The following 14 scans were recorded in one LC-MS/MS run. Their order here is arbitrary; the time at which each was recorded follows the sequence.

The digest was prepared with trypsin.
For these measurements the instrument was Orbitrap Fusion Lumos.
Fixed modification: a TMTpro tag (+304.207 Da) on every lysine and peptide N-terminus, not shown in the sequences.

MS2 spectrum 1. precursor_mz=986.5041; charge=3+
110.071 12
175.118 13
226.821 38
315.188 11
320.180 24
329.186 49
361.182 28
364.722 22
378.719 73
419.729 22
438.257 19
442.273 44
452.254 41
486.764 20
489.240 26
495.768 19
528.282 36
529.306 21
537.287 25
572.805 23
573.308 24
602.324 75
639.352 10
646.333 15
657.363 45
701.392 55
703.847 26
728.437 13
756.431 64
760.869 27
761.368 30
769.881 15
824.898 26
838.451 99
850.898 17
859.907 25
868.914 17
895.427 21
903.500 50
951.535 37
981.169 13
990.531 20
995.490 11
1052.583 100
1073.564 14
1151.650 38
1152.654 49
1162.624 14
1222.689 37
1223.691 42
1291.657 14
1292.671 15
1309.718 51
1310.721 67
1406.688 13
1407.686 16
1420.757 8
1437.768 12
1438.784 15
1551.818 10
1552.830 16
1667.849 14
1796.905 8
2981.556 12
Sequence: HSQVFSTAEDNQSAVTIHVLQGER (very high, 99%)
Peaks accounted for:
  1052.583 y9+
  838.451 y7+
  602.324 y5+
  378.719 b4++
  1310.721 y12+ isotope
  756.431 b4+
  701.392 y6+
  1309.718 y12+
  903.500 b5+
  329.186 b3++
  1152.654 y10+ isotope
  657.363 b3+
  442.273 b1+
  1223.691 y11+ isotope
  452.254 b5++
  1151.650 y10+
  1222.689 y11+
  951.535 y8+
  761.368 b11++ isotope
  361.182 y3+
  760.869 b11++
  703.847 b10++
  824.898 b12++
  489.240 y4+
  537.287 b7-H2O++
  859.907 b13-NH3++
  573.308 b8-H2O++ isotope
  320.180 b3-H2O++
  572.805 b8-H2O++
  419.729 y7++
  529.306 b2+
  486.764 b6-H2O++
  990.531 b6+
  495.768 b6++
  1552.830 y14+ isotope
  1407.686 b10+ isotope
  646.333 b9++
  1292.671 b9+ isotope
  1162.624 b8+
  1073.564 b7-H2O+
  1291.657 b9+
  728.437 a4+
  1406.688 b10+
  175.118 y1+
  1437.768 y13+
  110.071 imm H
  639.352 b3-H2O+
  1551.818 y14+
  1420.757 y13-NH3+
tR = 60.3 min

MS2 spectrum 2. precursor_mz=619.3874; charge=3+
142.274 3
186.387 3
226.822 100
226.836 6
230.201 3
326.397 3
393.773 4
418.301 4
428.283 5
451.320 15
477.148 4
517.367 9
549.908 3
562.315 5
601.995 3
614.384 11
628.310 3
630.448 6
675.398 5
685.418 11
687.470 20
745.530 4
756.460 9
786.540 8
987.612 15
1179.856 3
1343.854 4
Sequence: IVLGVSGGIAAYK (very high, 99%)
Peaks accounted for:
  687.470 b4+
  451.320 y1+
  987.612 b8+
  614.384 y2+
  685.418 y3+
  756.460 y4+
  517.367 b2+
  786.540 b5+
  630.448 b3+
  418.301 b1+
tR = 82.0 min

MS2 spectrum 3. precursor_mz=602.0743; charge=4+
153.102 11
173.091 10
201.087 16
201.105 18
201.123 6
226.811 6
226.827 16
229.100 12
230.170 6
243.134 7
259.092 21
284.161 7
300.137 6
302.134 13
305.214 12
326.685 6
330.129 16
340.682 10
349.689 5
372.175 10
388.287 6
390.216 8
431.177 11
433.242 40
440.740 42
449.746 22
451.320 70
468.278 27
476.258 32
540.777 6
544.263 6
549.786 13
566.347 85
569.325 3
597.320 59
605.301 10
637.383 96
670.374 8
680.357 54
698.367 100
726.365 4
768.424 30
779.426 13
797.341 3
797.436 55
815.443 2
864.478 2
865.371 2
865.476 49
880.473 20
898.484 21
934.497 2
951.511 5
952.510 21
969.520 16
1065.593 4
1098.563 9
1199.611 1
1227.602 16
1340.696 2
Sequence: YETVTAEELLSPMADK (very high, 99%)
Peaks accounted for:
  698.367 b3+
  637.383 y3+
  566.347 y2+
  451.320 y1+
  597.320 b2+
  797.436 b4+
  680.357 b3-H2O+
  865.476 y5+
  433.242 y5++
  768.424 y4+
  468.278 b1+
  259.092 int EE
  898.484 b5+
  952.510 y6+
  880.473 b5-H2O+
  201.105 int PM-CO
  201.087 int AE
  330.129 int AEE
  969.520 b6+
  1227.602 b8+
  302.134 int TAE
  779.426 b4-H2O+
  305.214 intact tag
  229.100 int PM
  431.177 int TAEE
  173.091 int TA
  372.175 int EEL
  1098.563 b7+
  670.374 a3+
  243.134 int EL
  300.137 int PMA
  201.123 int TV
  951.511 b6-H2O+
  1065.593 y7+
  569.325 a2+
  1340.696 b9+
  934.497 y6-H2O+
  1199.611 a8+
tR = 84.6 min

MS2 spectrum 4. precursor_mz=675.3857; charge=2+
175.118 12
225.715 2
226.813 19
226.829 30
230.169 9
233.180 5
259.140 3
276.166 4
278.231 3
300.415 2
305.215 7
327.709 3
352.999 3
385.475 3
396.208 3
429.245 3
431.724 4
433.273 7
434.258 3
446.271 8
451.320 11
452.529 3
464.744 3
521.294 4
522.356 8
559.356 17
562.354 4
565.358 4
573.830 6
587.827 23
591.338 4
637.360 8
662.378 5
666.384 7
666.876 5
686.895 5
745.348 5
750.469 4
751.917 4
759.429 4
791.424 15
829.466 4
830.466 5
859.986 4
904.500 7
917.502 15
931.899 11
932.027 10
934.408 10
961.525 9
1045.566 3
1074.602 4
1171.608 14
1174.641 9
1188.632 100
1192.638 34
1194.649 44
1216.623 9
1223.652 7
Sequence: QSAAELGLTR (very high, 99%)
Peaks accounted for:
  559.356 y5+
  917.502 y9+
  791.424 b5+
  175.118 y1+
  961.525 b7+
  446.271 y4+
  305.215 intact tag
  433.273 b1+
  666.384 prec-H2O++
  904.500 b6+
  666.876 prec-NH3++
  830.466 y8+
  662.378 b4+
  591.338 b3+
  759.429 y7+
  1074.602 b8+
  276.166 y2+
  259.140 y2-NH3+
  429.245 y4-NH3+
tR = 49.9 min

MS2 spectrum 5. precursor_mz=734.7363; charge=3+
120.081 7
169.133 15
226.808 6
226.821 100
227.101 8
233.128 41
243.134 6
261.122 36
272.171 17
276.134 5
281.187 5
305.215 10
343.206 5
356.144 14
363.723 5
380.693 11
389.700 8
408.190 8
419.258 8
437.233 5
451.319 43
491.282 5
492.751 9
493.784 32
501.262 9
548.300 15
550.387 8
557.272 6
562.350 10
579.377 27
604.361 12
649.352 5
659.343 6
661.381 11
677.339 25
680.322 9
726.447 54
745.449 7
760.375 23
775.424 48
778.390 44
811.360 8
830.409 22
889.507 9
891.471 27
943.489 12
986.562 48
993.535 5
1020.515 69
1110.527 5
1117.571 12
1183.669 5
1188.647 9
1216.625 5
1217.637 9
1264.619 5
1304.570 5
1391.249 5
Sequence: NEETLEPVPYFQK (very high, 99%)
Peaks accounted for:
  1020.515 b6+
  726.447 y3+
  986.562 y5+
  778.390 b4+
  451.319 y1+
  233.128 int PY-CO
  261.122 int PY
  493.784 y5++
  579.377 y2+
  891.471 b5+
  677.339 b3+
  760.375 b4-H2O+
  548.300 b2+
  1117.571 b7+
  562.350 y2-NH3+
  305.215 intact tag
  1188.647 a8+
  889.507 y4+
  227.101 int EP
  419.258 b1+
  408.190 int PYF
  120.081 imm F
  243.134 int LE
  1216.625 b8+
  649.352 a3+
  276.134 int FQ
  363.723 y3++
tR = 75.1 min

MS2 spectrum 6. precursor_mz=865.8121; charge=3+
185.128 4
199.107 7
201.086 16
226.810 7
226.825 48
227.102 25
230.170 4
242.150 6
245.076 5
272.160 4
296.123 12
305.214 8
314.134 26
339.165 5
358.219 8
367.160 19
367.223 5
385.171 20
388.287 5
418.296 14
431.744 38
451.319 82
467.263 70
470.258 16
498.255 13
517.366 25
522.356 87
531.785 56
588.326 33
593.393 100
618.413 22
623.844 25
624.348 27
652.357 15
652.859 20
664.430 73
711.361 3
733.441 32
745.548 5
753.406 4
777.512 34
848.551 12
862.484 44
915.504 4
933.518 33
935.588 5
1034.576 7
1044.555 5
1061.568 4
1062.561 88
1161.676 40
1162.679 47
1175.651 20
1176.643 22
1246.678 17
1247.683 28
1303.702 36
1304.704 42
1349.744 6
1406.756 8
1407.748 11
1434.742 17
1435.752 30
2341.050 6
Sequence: LVTDEAELAGMPESALAAAK (very high, 99%)
Peaks accounted for:
  593.393 y3+
  1062.561 b7+
  522.356 y2+
  451.319 y1+
  664.430 y4+
  1162.679 y9+ isotope
  862.484 b5+
  1304.704 b10+ isotope
  1161.676 y9+
  1303.702 b10+
  777.512 y5+
  933.518 b6+
  733.441 b4+
  314.134 int PES
  517.366 b2+
  227.102 int PE
  618.413 b3+
  385.171 int PESA
  1175.651 b8+
  1246.678 b9+
  1434.742 b11+
  201.086 int EA
  418.296 b1+
  498.255 int PESAL
  296.123 int PES-H2O
  848.551 y6+
  1407.748 a11+ isotope
  305.214 intact tag
  1406.756 a11+
  199.107 int PE-CO
  1349.744 y11+
  242.150 int LAG
  1044.555 b7-H2O+
  935.588 y7+
  245.076 int DE
  915.504 b6-H2O+
  185.128 int LA
  272.160 int SAL
tR = 85.3 min

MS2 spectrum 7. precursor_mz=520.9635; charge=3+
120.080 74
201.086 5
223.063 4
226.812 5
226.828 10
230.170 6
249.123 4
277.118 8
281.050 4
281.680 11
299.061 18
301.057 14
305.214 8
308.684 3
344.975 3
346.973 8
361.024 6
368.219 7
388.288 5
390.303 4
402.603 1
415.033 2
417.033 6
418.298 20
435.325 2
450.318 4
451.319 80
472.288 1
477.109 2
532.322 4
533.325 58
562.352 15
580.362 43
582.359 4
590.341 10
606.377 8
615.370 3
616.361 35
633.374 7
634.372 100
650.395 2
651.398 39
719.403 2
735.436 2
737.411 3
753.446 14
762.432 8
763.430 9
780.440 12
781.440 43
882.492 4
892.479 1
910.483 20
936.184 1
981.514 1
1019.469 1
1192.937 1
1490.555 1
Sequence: LDTFEAEK (very high, 99%)
Peaks accounted for:
  634.372 b3+
  451.319 y1+
  120.080 imm F
  533.325 b2+
  781.440 b4+
  580.362 y2+
  651.398 y3+
  616.361 b3-H2O+
  910.483 b5+
  418.298 b1+
  562.352 y2-H2O+
  753.446 a4+
  780.440 y4+
  281.680 y2-H2O++
  763.430 b4-H2O+
  762.432 y4-H2O+
  606.377 a3+
  305.214 intact tag
  277.118 int FE
  201.086 int EA
  390.303 a1+
  249.123 int TF
  882.492 a5+
  981.514 b6+
  892.479 b5-H2O+
tR = 65.1 min

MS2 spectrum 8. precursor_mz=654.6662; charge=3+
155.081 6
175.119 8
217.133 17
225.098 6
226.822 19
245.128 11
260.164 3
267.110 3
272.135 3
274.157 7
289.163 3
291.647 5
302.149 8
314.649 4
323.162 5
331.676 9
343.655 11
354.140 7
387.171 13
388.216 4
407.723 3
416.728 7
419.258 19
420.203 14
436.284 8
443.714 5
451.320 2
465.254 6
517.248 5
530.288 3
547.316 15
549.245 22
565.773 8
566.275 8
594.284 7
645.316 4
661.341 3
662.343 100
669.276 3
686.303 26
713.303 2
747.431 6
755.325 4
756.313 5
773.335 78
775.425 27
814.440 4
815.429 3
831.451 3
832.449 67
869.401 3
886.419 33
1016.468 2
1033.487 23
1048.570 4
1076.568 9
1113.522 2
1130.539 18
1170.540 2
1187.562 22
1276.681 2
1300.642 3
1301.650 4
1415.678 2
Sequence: NQDLGPFISHEMNR (very high, 99%)
Peaks accounted for:
  662.343 b3+
  773.335 y6+
  832.449 b5+
  886.419 y7+
  775.425 b4+
  686.303 y5+
  1033.487 y8+
  1187.562 y10+
  549.245 y4+
  419.258 b1+
  1130.539 y9+
  217.133 int PF-CO
  547.316 b2+
  420.203 y3+
  387.171 y6++
  245.128 int PF
  343.655 y5++
  1076.568 b7+
  175.119 y1+
  566.275 y9++ isotope
  302.149 int GPF
  565.773 y9++
  354.140 int SHE
  594.284 y10++
  225.098 int SH
  155.081 int GP
  747.431 a4+
  756.313 y6-NH3+
  443.714 y7++
  517.248 y8++
  645.316 b3-NH3+
  1048.570 a7+
  814.440 b5-H2O+
  1301.650 y11+ isotope
  755.325 y6-H2O+
  1300.642 y11+
  289.163 y2+
  815.429 b5-NH3+
  272.135 y2-NH3+
  669.276 y5-NH3+
  530.288 b2-NH3+
  869.401 y7-NH3+
  267.110 int HE
  1170.540 y10-NH3+
  1415.678 y12+
  1016.468 y8-NH3+
  1276.681 b9+
  1113.522 y9-NH3+
tR = 62.0 min

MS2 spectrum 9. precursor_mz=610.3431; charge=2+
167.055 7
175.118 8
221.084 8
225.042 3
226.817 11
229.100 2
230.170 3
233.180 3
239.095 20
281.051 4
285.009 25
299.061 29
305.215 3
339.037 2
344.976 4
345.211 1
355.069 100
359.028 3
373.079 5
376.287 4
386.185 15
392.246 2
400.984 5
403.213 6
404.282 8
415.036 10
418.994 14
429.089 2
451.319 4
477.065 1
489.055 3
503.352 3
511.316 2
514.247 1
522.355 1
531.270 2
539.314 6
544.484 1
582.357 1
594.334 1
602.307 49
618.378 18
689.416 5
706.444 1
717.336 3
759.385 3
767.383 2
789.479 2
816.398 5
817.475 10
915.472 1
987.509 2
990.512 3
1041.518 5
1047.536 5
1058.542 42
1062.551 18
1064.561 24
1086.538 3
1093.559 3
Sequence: VVDAQPMR (very high, 99%)
Peaks accounted for:
  602.307 y5+
  618.378 b3+
  386.185 y3-NH3+
  817.475 b5+
  404.282 b1+
  175.118 y1+
  403.213 y3+
  816.398 y7+
  689.416 b4+
  376.287 a1+
  503.352 b2+
  305.215 intact tag
  717.336 y6+
  789.479 a5+
  531.270 y4+
  514.247 y4-NH3+
tR = 45.9 min

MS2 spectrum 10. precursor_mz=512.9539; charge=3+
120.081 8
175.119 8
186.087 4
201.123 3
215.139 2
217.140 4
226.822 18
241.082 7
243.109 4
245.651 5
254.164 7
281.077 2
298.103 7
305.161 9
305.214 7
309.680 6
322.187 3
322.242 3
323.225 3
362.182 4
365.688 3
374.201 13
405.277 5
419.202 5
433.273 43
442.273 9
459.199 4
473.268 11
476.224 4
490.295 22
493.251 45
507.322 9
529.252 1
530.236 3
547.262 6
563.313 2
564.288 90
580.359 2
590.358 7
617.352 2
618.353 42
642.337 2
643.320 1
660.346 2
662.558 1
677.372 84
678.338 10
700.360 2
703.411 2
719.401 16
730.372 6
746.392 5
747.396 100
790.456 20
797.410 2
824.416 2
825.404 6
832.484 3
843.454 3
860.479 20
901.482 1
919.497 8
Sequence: QGQEIIAGNFR (very high, 99%)
Peaks accounted for:
  747.396 b4+
  564.288 y5+
  677.372 y6+
  493.251 y4+
  433.273 b1+
  618.353 b3+
  490.295 b2+
  790.456 y7+
  860.479 b5+
  719.401 a4+
  473.268 b2-NH3+
  305.161 y2-NH3+
  919.497 y8+
  175.119 y1+
  120.081 imm F
  305.214 intact tag
  590.358 a3+
  730.372 b4-NH3+
  547.262 y5-NH3+
  405.277 a1+
  419.202 y3-NH3+
  186.087 int GQ
  476.224 y4-NH3+
  243.109 int AGN
  322.187 y2+
  832.484 a5+
  843.454 b5-NH3+
  660.346 y6-NH3+
  901.482 y8-H2O+
tR = 56.7 min

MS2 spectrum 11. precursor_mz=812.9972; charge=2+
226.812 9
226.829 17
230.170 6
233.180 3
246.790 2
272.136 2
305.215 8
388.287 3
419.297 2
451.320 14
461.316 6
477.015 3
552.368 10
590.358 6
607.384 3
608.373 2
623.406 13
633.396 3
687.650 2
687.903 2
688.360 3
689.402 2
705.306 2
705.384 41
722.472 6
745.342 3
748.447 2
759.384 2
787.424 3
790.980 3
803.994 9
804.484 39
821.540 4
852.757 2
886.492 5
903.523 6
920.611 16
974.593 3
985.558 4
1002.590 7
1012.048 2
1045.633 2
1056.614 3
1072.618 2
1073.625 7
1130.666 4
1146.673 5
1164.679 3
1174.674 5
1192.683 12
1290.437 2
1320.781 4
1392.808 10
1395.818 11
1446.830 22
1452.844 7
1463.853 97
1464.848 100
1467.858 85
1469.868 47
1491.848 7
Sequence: REDVVVATK (very high, 99%)
Peaks accounted for:
  705.384 b3+
  804.484 prec-NH3++
  920.611 y6+
  451.320 y1+
  623.406 y3+
  552.368 y2+
  803.994 prec-H2O++
  305.215 intact tag
  1002.590 b6+
  1073.625 b7+
  590.358 b2+
  903.523 b5+
  722.472 y4+
  461.316 b1+
  886.492 b5-NH3+
  1146.673 y8-H2O+
  1174.674 b8+
  821.540 y5+
  985.558 b6-NH3+
  787.424 b4-NH3+
  688.360 b3-NH3+
  1164.679 y8+
  974.593 a6+
  1045.633 a7+
tR = 45.6 min

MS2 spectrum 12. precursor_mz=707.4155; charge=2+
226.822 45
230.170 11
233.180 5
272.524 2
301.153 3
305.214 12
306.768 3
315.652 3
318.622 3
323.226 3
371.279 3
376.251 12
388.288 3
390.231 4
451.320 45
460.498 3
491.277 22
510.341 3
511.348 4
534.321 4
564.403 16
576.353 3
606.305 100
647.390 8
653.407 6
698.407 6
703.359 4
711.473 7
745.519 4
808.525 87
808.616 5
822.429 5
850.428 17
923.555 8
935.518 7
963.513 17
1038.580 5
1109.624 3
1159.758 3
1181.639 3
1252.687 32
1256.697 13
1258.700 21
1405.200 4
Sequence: ADDPFIK (very high, 99%)
Peaks accounted for:
  606.305 b3+
  808.525 y4+
  451.320 y1+
  491.277 b2+
  963.513 b6+
  850.428 b5+
  564.403 y2+
  376.251 b1+
  305.214 intact tag
  923.555 y5+
  935.518 a6+
  711.473 y3+
  698.407 prec-H2O++
  1038.580 y6+
  822.429 a5+
  703.359 b4+
tR = 64.8 min

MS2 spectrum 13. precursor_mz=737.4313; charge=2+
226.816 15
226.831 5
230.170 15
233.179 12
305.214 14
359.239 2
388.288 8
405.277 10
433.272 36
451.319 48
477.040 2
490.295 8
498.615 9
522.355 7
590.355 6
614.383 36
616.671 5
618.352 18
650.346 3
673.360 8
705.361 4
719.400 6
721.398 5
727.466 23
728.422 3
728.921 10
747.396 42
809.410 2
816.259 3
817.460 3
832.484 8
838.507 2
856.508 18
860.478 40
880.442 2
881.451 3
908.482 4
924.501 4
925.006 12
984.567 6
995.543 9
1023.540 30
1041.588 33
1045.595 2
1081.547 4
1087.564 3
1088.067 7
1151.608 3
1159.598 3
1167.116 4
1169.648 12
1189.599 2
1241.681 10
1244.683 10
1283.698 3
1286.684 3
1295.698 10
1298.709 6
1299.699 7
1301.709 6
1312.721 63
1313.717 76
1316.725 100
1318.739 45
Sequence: QGQELYK (very high, 99%)
Peaks accounted for:
  451.319 y1+
  747.396 b4+
  860.478 b5+
  614.383 y2+
  433.272 b1+
  1041.588 y6+
  1023.540 b6+
  727.466 y3+
  856.508 y4+
  618.352 b3+
  305.214 intact tag
  405.277 a1+
  728.921 prec-NH3++
  995.543 a6+
  490.295 b2+
  832.484 a5+
  590.355 a3+
  719.400 a4+
  984.567 y5+
  728.422 prec-H2O++
tR = 48.0 min

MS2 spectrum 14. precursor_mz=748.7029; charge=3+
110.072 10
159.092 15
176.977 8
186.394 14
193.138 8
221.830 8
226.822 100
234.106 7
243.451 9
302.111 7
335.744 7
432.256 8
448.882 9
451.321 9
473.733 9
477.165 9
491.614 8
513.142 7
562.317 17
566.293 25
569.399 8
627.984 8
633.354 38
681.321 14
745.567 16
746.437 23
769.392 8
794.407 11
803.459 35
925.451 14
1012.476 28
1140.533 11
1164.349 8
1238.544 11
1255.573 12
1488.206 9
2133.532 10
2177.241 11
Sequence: EQALGWDQSMLDYLDR (very high, 99%)
Peaks accounted for:
  633.354 b3+
  803.459 b5+
  1012.476 y8+
  566.293 y4+
  746.437 b4+
  562.317 b2+
  159.092 imm W
  681.321 y5+
  925.451 y7+
  1255.573 y10+
  1238.544 y10-NH3+
  794.407 y6+
  1140.533 y9+
  302.111 int WD
tR = 86.6 min